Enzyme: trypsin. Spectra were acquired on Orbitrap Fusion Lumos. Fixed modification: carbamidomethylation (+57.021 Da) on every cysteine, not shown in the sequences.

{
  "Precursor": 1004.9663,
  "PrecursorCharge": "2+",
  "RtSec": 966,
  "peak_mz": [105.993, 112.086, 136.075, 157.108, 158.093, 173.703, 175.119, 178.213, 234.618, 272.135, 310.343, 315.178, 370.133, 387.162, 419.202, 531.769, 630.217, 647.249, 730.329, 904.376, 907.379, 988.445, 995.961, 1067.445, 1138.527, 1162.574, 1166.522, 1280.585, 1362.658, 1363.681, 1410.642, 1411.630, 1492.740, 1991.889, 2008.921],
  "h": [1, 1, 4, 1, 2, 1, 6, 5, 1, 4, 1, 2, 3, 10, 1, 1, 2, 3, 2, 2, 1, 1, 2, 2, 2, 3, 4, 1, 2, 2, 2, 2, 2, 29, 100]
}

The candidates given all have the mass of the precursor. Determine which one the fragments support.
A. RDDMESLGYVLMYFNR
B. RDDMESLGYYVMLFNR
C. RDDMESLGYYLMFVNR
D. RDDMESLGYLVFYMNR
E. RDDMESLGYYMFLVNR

RDDMESLGYVLMYFNR, listed as A.

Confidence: 85%
Also possible: RDDMESIGYVLMYFNR [10%]
What each peak is, assuming the first: immonium R-NH3 (112.086) | immonium Y (136.075) | y1-H2O (157.108) | y1-NH3 (158.093) | y1 (175.119) | b2 (272.135) | b3-NH3 (370.133) | b3 (387.162) | y3-NH3 (419.202) | b5-NH3 (630.217) | b5 (647.249) | y5 (730.329) | b8 (904.376) | parent-H2O^2+ (995.961) | b9 (1067.445) | a10 (1138.527) | y9 (1162.574) | b10 (1166.522) | b12 (1410.642) | parent (2008.921)